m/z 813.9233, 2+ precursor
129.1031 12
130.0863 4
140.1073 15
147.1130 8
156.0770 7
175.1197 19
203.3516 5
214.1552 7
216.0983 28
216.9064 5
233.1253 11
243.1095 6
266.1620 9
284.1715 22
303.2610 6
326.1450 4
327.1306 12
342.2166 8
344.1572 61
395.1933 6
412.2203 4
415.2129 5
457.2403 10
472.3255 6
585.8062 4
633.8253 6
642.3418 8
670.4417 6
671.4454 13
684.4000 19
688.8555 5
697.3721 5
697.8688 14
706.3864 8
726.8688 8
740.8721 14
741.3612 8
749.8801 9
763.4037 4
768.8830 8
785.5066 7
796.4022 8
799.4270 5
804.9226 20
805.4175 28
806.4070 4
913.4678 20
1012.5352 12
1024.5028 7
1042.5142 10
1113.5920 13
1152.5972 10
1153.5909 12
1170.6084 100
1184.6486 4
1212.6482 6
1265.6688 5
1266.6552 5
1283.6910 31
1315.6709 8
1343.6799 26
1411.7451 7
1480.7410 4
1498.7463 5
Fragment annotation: 147.1130 (y1 +K), 284.1715 (y2 +H), 415.2129 (y3 +M), 684.4000 (y5 +RL), 799.4270 (y6 +D), 913.4678 (y7 +N), 1012.5352 (y8 +V), 1113.5920 (y9 +T), 1170.6084 (y10 +G), 585.8062 (y10^2), 1283.6910 (y11 +I), 642.3418 (y11^2), 1411.7451 (y12 +Q), 706.3864 (y12^2), 763.4037 (y13^2 +N), 216.0983 (b2 +TN), 344.1572 (b3 +Q), 457.2403 (b4 +I), 1212.6482 (b11), 1343.6799 (b12 +M), 1480.7410 (b13 +H), 740.8721 (b13^2), 129.1031 (y1-18), 130.0863 (y1-17), 266.1620 (y2-18), 1152.5972 (y10-18), 1153.5909 (y10-17), 1265.6688 (y11-18), 1266.6552 (y11-17), 697.3721 (y12-18^2), 697.8688 (y12-17^2), 326.1450 (b3-18), 327.1306 (b3-17), 1184.6486 (a11), 804.9226 (p-18^2), 805.4175 (p-17^2), 243.1095 (internal NQ)
First choice: TNQIGTVNDRLMHK
How sure: very high
Close rivals: none
Monoisotopic mass: 1625.8308 Da
Mass error: +0.8 ppm
Intensity explained: 73%
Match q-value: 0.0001
Source protein: IST1 homolog (IST1, P53990)
Taxon: Homo sapiens

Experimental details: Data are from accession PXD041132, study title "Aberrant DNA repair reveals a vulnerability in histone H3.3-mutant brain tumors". The sample was taken from Homo sapiens. Recorded for this sample: strain: U2OS; material: cells (histone gel bands from total extract). For digestion, trypsin was used. Acquired on Q Exactive HF with HCD.